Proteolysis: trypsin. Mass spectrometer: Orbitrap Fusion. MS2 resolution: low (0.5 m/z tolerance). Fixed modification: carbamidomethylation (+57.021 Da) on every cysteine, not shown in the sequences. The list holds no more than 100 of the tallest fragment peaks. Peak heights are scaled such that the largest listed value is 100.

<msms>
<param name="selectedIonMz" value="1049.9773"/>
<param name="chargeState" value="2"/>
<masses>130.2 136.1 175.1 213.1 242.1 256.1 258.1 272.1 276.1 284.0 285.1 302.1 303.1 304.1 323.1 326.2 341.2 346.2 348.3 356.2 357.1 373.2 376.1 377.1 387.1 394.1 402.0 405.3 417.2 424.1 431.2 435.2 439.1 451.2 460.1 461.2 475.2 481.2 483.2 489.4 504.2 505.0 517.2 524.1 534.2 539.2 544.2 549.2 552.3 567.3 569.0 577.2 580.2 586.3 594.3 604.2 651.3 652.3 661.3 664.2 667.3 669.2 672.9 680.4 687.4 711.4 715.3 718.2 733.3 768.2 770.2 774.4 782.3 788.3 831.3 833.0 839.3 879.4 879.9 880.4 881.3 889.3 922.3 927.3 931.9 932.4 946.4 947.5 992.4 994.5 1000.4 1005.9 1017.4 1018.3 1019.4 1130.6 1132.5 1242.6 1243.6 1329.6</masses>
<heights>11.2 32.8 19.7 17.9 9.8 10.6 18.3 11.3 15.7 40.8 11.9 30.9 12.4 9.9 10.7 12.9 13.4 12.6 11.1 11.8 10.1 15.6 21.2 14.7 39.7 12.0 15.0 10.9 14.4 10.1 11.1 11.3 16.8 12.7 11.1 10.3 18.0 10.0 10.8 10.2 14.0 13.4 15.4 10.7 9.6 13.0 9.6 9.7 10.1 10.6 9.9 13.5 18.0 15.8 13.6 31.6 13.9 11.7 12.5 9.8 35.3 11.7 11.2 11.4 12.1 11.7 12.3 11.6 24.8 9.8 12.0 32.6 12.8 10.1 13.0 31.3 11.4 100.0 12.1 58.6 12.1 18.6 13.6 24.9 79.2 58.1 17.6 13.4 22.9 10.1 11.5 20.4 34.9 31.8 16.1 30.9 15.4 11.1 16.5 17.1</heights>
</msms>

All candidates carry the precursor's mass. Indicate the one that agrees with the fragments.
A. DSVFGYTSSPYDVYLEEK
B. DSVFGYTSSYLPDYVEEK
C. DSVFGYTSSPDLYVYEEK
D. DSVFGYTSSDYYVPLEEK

B. The counts of b and y ions that match are 8 for A, 12 for B, 9 for C and 8 for D.

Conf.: 99%
Peaks accounted for: 136.1: immonium Y, 175.1: a2, 258.1: y2-H2O, 276.1: y2, 284.0: b3-H2O, 302.1: b3, 405.3: y3, 431.2: b4-H2O, 504.2: y4, 651.3: b6-H2O, 667.3: y5, 669.2: b6, 770.2: b7, 782.3: y6, 839.3: b8-H2O, 879.4: y7, 992.4: y8, 1242.6: y10, 1329.6: y11